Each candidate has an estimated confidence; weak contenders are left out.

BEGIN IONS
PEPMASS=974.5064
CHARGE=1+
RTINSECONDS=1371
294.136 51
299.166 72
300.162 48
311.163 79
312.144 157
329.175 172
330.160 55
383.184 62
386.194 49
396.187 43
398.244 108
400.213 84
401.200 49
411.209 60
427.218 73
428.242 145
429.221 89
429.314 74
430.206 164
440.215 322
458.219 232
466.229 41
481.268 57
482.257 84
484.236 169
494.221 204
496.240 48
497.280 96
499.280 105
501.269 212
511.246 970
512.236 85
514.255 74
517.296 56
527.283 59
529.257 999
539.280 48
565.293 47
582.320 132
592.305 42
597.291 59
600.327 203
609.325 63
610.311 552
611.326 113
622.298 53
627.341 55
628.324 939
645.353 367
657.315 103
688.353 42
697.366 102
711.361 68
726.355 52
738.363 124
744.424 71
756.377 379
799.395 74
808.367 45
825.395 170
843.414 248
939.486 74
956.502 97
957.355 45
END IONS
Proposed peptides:
- ETVQAVQSL, 0.99
Intensity explained: 70% | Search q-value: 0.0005
Ions assigned:
m/z 299.166: VQA internal
m/z 329.175: y3-H2O
m/z 330.160: b3
m/z 386.194: AVQS internal
m/z 400.213: TVQA internal
m/z 428.242: y4-H2O
m/z 429.221: y4-NH3
m/z 440.215: b4-H2O
m/z 458.219: b4
m/z 499.280: y5-H2O
m/z 501.269: a5
m/z 511.246: b5-H2O
m/z 512.236: b5-NH3
m/z 517.296: y5
m/z 529.257: b5
m/z 600.327: a6
m/z 610.311: b6-H2O
m/z 627.341: y6-H2O
m/z 628.324: b6
m/z 645.353: y6
m/z 738.363: b7-H2O
m/z 744.424: y7
m/z 756.377: b7
m/z 825.395: b8-H2O
m/z 843.414: b8
m/z 956.502: precursor-H2O

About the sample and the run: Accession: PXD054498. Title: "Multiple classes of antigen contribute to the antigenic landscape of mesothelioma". The sample originates from Homo sapiens. No protease step here; the peptides were measured undigested. Source instrument: Bruker Daltonics timsTOF series.